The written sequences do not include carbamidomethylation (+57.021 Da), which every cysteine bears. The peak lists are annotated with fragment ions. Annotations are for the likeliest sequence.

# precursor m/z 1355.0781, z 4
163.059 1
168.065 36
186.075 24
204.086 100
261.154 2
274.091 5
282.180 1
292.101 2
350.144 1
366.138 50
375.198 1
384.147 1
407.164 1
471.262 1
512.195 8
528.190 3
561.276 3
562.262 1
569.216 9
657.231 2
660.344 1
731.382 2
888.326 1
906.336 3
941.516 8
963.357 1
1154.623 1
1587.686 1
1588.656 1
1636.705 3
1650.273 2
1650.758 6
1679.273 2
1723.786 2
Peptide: none found
Observed mass: 5416.283 Da

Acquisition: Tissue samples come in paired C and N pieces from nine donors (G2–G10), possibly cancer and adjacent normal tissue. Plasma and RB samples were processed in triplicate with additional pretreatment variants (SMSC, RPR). Cleaved with trypsin. The data were collected using HCD fragmentation.